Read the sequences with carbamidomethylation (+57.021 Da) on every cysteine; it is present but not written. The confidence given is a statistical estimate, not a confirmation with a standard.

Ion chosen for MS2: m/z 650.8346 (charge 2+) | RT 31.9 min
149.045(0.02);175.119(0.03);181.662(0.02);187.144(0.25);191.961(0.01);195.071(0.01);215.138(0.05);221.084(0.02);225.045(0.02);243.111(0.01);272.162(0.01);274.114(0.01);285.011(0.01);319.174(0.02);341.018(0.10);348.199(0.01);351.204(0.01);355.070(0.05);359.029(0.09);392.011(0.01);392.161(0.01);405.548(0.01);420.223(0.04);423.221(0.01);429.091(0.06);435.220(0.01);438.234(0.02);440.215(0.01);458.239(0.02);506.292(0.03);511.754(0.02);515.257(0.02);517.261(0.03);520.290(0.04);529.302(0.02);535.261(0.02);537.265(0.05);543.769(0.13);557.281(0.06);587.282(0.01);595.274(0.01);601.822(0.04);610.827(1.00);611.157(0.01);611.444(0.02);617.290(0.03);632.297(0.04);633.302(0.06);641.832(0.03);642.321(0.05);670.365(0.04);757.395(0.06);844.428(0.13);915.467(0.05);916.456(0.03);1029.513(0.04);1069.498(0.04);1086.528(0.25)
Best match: TIGNASSLHTSGR [99%]
Chemical formula: C52H89N19O20 | Calculated monoisotopic mass: 1299.6531 Da | Precursor error: +1.2 ppm | Intensity explained: 41% | Cleavages seen: 11 of 12 | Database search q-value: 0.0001
Explained peaks: 1086.528: y11; 187.144: a2; 844.428: y8; 543.769: y11(2+); 557.281: y5; 757.395: y7; 642.321: parent-NH3(2+); 915.467: y9; 215.138: b2; 420.223: y4; 670.365: y6; 1029.513: y10; 1069.498: y11-NH3; 175.119: y1; 641.832: parent-H2O(2+); 535.261: b11(2+); 458.239: y9(2+); 515.257: y10(2+); 319.174: y3; 440.215: b5-NH3; 272.162: b3; 243.111: int GNA

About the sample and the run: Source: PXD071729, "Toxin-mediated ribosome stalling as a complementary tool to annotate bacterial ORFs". Sample source (organism): Mycobacterium tuberculosis H37Rv. The proteins underwent trypsin digestion. The data come from Orbitrap Eclipse.